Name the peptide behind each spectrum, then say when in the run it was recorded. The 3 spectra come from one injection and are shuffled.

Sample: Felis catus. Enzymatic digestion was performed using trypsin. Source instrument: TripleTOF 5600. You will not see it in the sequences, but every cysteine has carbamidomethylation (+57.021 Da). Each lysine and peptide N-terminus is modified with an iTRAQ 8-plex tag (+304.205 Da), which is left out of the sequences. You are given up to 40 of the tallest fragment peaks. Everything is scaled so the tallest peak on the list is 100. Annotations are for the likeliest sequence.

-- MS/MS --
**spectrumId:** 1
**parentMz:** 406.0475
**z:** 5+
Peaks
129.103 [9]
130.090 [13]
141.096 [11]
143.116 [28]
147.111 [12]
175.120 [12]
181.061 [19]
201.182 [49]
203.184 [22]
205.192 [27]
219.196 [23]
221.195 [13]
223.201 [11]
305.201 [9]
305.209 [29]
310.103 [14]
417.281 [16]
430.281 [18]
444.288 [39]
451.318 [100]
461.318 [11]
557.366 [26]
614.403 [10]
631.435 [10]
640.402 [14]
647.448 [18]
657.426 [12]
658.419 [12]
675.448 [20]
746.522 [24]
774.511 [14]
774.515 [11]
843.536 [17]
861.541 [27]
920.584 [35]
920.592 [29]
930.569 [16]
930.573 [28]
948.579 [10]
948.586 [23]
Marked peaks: y1+ +K 451.318, b1+ +R 461.318, b3+ +LT 675.448, b4+ +V 774.515, b5+ +S 861.541, b6+ +S 948.579, b2-NH3+ 557.366, b3-H2O+ 657.426, b3-NH3+ 658.419, b5-H2O+ 843.536, b6-H2O+ 930.569, a3+ 647.448, a4+ 746.522, a6+ 920.584
Leading candidate: RLTVSSLQESGLK
Match confidence: confident
RT (min): 30.4

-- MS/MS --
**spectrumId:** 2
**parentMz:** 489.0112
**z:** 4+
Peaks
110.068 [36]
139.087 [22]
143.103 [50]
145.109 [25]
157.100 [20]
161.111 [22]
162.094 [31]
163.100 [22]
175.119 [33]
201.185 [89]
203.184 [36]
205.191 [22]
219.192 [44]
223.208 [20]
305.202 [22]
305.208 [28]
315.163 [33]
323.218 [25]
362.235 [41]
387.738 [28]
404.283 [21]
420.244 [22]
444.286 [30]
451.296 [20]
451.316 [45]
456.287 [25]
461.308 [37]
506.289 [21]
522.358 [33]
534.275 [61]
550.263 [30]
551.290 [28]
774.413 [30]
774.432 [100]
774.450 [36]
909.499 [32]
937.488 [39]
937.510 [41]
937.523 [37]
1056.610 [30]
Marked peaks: y1+ +K 451.316, y2+ +A 522.358, b1+ +R 461.308, b4+ +PTD 774.432, b5+ +Y 937.510, b6-NH3++ 534.275
Leading candidate: RPTDYFAEM[Oxidation]AK
Match confidence: confident
RT (min): 26.3

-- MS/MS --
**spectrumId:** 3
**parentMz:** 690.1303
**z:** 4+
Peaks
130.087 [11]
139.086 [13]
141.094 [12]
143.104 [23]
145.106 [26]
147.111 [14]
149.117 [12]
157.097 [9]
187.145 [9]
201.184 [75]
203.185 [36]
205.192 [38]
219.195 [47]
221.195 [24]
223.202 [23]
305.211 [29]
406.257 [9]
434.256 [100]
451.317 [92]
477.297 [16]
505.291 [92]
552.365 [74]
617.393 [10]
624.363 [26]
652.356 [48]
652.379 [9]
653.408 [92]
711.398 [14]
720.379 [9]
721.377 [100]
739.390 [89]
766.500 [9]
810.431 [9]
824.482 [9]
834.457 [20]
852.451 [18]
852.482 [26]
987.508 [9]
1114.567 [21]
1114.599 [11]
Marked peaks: y1+ +K 451.317, y2+ +T 552.365, y3+ +T 653.408, y4+ +I 766.500, b1+ +E 434.256, b2+ +A 505.291, b3+ +F 652.356, b4+ +S 739.390, b5+ +L 852.482, b7+ +FD 1114.567, b4-H2O+ 721.377, b5-H2O+ 834.457, b13-H2O++ 987.508, a1+ 406.257, a2+ 477.297, a3+ 624.363, a4+ 711.398, a5+ 824.482, internal DKDG 720.379, internal FDKD 810.431, tag ion 305.211
Leading candidate: EAFSLFDKDGDGTITTK
Match confidence: confident
RT (min): 37.9